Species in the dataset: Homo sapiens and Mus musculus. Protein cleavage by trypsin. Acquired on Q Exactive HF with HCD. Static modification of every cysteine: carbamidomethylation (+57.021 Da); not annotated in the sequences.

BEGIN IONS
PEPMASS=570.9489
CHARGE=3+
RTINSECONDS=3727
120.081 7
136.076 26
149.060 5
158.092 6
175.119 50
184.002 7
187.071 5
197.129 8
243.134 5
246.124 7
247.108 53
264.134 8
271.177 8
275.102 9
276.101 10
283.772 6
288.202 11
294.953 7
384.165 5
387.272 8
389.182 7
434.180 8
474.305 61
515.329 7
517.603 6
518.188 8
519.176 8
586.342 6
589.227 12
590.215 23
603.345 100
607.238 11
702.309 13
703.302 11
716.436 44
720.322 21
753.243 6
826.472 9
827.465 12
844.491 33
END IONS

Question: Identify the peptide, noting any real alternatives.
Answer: QYEDALM(+15.99)QLESVLR - firm, 99%

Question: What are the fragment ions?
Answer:
175.119  y(1) +R
288.202  y(2) +L
387.272  y(3) +V
474.305  y(4) +S
603.345  y(5) +E
716.436  y(6) +L
844.491  y(7) +Q
607.238  b(5)
720.322  b(6) +L
158.092  y(1)-NH3
271.177  y(2)-NH3
826.472  y(7)-H2O
827.465  y(7)-NH3
275.102  b(2)-NH3
518.188  b(4)-H2O
519.176  b(4)-NH3
589.227  b(5)-H2O
590.215  b(5)-NH3
702.309  b(6)-H2O
703.302  b(6)-NH3
264.134  a(2)
187.071  DA internal
243.134  LE internal
276.101  M(+15.99)Q internal
136.076  imm Y

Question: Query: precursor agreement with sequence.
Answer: That is an error of -2.7 ppm, since the calculated m/z is 570.9504.

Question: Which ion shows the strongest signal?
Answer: mz=603.345; ion=y(5); description=the last 5 residues (ESVLR), charge 1+

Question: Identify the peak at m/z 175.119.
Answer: For m/z 175.119, the assignment is y(1): the last residue (R), charge 1+.

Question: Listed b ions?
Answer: b5 and b6.